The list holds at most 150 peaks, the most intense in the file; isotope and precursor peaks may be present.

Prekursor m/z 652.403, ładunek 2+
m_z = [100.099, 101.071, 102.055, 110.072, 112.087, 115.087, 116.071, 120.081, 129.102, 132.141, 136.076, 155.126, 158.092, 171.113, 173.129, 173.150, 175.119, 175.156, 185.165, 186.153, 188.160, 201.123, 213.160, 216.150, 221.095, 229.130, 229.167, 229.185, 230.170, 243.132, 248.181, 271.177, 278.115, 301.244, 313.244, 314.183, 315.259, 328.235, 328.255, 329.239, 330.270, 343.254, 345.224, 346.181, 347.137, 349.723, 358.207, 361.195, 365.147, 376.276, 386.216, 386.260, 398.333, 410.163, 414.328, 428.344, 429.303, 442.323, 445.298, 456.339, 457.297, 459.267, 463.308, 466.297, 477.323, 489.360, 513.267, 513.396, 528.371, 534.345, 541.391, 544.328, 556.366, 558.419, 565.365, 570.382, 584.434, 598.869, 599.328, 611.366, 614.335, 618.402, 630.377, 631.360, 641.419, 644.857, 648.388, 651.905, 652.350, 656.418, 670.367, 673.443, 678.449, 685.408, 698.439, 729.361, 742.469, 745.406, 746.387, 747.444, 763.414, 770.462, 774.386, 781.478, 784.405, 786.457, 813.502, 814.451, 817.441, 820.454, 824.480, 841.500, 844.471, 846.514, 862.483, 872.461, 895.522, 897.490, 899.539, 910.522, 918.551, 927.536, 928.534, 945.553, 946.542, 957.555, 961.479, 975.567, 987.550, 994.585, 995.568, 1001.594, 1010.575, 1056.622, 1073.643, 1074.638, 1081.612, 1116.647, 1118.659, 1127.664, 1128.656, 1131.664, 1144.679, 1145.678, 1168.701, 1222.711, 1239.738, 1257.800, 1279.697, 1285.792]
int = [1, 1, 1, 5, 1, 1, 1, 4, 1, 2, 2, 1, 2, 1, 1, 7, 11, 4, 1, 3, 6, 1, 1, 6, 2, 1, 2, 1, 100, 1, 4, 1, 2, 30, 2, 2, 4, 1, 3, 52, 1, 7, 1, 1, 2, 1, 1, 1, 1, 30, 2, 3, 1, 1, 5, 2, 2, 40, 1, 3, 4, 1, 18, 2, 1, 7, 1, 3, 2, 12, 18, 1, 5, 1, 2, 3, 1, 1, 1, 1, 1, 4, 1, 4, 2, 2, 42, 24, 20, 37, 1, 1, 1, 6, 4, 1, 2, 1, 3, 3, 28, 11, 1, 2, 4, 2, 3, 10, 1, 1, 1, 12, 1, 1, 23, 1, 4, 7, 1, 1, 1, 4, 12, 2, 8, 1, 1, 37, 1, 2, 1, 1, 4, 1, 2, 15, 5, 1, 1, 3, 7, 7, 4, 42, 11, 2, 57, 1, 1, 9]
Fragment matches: 376.28 y1 | 463.31 y2 | 534.35 y3 | 648.39 y4 | 763.41 y5 | 862.48 y6 | 975.57 y7 | 329.24 b1 | 442.32 b2 | 541.39 b3 | 656.42 b4 | 770.46 b5 | 841.50 b6 | 928.53 b7 | 445.30 y2-H2O | 630.38 y4-H2O | 631.36 y4-NH3 | 745.41 y5-H2O | 746.39 y5-NH3 | 844.47 y6-H2O | 957.56 y7-H2O | 910.52 b7-H2O | 301.24 a1 | 414.33 a2 | 513.40 a3 | 742.47 a5 | 813.50 a6 | 185.17 int LV-CO | 213.16 int LV | 230.17 intact tag
Possible peptides:
- (+229.16)-VLVDNASK(+229.16)	0.99
PTMs: a TMT 6/10/11-plex tag on the N-terminus and a TMT 6/10/11-plex tag on K8 | Monoisotopic mass: 1302.7913 Da | Backbone bonds with an ion: 7 of 7 | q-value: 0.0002 | Neutral mass: 1302.791 Da | Order taken from the database: none

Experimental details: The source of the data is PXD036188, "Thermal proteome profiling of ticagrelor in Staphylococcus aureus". Species sampled: Staphylococcus aureus. Cells or lysate treated with ticagrelor doses, heated across a temperature range; soluble protein collected, processed by modified SP3, trypsin-digested, TMT-labelled, analysed by shotgun LC-MS/MS on a Q Exactive Orbitrap. Sample conditions: tmt mix: ticagrelor doses and temperatures (2D thermal proteome profiling). The peptides come from proteins digested with trypsin. Instrument used: Q Exactive.